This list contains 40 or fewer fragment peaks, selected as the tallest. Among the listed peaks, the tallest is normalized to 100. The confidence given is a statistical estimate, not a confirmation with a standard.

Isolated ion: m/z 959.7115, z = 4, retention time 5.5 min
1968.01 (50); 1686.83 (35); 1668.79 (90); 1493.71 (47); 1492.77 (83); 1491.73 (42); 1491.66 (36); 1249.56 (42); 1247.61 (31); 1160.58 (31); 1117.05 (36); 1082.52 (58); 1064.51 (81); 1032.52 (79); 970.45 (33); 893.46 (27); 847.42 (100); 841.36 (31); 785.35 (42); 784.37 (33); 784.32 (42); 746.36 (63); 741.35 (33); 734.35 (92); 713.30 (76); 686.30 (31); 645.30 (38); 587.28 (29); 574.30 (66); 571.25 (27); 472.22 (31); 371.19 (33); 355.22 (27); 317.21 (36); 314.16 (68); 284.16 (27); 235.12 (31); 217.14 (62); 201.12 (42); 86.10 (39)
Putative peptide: H(+57.02)FNEQAGKLPSVSFSVISMDLPFSQGQIC(+57.02)GAEGIK
Confidence: 15%
Lower-ranked matches: (+57.02)-HFNEQAGKLPSVSFSVISMDLPFSQGQIC(+57.02)GAEGIK, probability 15%
Same sequence; the site is what is uncertain.
Assignments under the best match: 847.42 (y8) | 734.35 (y7) | 1668.79 (b15-H2O) | 1064.51 (b9-H2O) | 1032.52 (y10) | 713.30 (b5) | 314.16 (a2) | 746.36 (y14(2+)) | 1082.52 (b9) | 1968.01 (b18-H2O) | 1491.73 (y14) | 201.12 (int IS) | 645.30 (int PFSQGQ) | 317.21 (y3) | 1686.83 (b15) | 1160.58 (y11) | 841.36 (b7) | 1247.61 (y12) | 284.16 (int PSV) | 893.46 (b16(2+))

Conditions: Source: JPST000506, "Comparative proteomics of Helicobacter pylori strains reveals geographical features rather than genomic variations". Recorded for this sample: organism: Helicobacter pylori. Proteins were cut into peptides with trypsin.